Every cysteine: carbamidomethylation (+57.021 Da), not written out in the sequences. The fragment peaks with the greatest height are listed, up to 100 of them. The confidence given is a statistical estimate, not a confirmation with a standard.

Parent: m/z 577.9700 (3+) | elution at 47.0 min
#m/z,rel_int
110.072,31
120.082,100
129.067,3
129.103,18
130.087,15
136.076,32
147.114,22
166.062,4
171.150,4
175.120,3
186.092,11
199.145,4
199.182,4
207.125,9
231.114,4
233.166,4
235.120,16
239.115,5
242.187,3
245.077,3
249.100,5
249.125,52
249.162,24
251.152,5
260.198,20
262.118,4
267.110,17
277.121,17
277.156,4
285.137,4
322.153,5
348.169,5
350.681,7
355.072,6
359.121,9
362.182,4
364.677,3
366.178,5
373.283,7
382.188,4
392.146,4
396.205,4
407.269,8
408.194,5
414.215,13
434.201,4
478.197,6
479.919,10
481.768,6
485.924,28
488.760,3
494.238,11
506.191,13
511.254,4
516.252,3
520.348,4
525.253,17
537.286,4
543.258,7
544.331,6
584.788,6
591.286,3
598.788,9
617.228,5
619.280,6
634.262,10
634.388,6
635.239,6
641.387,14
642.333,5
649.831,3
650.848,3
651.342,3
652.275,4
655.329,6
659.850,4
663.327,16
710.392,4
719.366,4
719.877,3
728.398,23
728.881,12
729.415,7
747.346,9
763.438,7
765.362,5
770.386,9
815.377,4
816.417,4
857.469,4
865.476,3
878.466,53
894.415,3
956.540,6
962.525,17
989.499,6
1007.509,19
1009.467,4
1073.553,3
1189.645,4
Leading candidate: YLHEVQPHSPHFLK
Assignment confidence: highly likely, 90%
Elemental formula: C82H118N22O20 | From protein: KN motif and ankyrin repeat domain-containing protein 4 (KANK4, Q5T7N3) | Protein's organism: Homo sapiens | Residues the ladder does not order: Y1-L2, H8-S9
Fragment annotation: 110.07 H immonium | 120.08 F immonium | 129.10 y_1-H2O | 130.09 y_1-NH3 | 136.08 Y immonium | 147.11 y_1 | 207.13 internal PH-CO | 235.12 internal PH | 239.12 internal HE-CO | 242.19 y_2-H2O | 249.10 internal HE-H2O | 249.16 a_2 | 251.15 internal LH | 260.20 y_2 | 267.11 internal HE | 277.16 b_2 | 285.14 internal HF | 322.15 internal PHS | 348.17 internal HEV-H2O | 366.18 internal HEV | 382.19 internal PHF | 396.21 b_3-H2O | 407.27 y_3 | 414.22 b_3 | 481.77 y_8^2 | 485.92 y_12^3 | 494.24 b_8-NH3^2 | 525.25 b_4-H2O | 537.29 y_9-NH3^2 | 543.26 b_4 | 544.33 y_4 | 641.39 y_5 | 642.33 b_5 | 650.85 y_11-H2O^2 | 651.34 y_11-NH3^2 | 659.85 y_11^2 | 663.33 b_11^2 | 710.39 y_6-H2O | 719.37 y_12-H2O^2 | 719.88 y_12-NH3^2 | 770.39 b_6 | 865.48 y_7 | 962.53 y_8 | 1073.55 y_9-NH3 | 1189.65 y_10

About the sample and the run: Origin (species): Homo sapiens. Fragmentation mode: HCD.